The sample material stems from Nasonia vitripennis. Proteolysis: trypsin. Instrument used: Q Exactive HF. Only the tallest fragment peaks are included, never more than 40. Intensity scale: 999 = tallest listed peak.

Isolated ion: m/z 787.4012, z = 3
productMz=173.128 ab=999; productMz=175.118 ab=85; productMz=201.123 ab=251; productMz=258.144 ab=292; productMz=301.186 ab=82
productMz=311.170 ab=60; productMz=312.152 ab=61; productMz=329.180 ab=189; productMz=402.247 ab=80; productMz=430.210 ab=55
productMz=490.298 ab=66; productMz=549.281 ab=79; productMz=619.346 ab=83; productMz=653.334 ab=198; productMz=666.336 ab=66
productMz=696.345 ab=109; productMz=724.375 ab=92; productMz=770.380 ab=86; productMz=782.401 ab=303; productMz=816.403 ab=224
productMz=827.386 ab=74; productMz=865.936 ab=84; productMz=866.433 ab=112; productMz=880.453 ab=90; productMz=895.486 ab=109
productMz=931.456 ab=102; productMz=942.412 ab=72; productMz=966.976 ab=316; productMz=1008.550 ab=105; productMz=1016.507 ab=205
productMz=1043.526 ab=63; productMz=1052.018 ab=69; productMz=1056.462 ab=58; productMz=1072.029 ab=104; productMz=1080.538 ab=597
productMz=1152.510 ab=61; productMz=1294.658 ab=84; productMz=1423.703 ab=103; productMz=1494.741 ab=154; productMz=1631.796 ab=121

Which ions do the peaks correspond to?
490.30: y4, 782.40: y6, 895.49: y7, 1294.66: y11, 1423.70: y12, 1494.74: y13, 1631.80: y14, 816.40: y14(2+), 865.94: y15(2+), 931.46: y16(2+), 966.98: y17(2+), 1016.51: y18(2+), 1052.02: y19(2+), 1080.54: y20(2+), 201.12: b2, 258.14: b3, 329.18: b4, 1072.03: y20-NH3(2+), 311.17: b4-H2O, 173.13: a2, 301.19: a4, 866.43: y15(2+) isotope

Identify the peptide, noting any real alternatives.
SLGAVAMVHAENGDLIYENTKK
Assignment confidence: 99%

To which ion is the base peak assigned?
m/z 173.128 is due to a2, that is, the first 2 residues (SL), charge 1+, minus CO.

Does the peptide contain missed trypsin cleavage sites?
1, located after K21.

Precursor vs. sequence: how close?
Error in ppm: -1.0 (calculated m/z 787.4020).